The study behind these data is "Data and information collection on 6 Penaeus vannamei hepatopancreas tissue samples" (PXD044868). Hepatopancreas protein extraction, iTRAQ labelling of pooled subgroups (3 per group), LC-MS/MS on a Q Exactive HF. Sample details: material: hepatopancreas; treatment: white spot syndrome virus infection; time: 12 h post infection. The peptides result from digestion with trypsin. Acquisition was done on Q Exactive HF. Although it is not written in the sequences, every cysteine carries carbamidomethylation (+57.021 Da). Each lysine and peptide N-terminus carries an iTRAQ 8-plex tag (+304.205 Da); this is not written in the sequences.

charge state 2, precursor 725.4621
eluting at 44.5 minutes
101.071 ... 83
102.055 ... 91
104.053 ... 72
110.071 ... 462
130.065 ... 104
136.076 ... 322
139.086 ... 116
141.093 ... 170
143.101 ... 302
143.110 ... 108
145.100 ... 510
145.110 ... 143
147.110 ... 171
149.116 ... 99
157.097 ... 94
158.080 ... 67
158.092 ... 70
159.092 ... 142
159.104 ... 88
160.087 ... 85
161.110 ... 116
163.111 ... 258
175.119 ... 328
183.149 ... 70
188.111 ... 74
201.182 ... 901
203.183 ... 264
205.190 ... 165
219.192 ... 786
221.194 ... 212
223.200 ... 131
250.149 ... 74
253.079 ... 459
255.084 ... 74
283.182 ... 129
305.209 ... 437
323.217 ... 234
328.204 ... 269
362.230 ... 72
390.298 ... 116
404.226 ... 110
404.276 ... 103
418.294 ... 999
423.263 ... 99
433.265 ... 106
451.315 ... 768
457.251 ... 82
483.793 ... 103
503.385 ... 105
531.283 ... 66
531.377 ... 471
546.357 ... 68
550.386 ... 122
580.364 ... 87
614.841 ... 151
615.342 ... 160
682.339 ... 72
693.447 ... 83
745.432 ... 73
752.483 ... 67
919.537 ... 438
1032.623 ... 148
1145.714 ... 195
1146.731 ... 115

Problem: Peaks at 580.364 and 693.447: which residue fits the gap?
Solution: Subtraction gives 113.083, which matches the residue mass of leucine or isoleucine (L/I) (113.084).

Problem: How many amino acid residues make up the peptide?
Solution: A total of 7 residues.

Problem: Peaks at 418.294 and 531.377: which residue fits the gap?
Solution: Delta = 113.083; match: leucine or isoleucine (L/I) (residue mass 113.084).

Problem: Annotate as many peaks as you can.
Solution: 102.06 (imm. E), 305.21 (cleaved tag), 390.30 (a1), 418.29 (b1), 451.32 (y1), 503.39 (a2), 531.38 (b2), 580.36 (y2), 693.45 (y3), 919.54 (y5), 1032.62 (y6)

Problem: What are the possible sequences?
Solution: LLPELEK
How sure: probable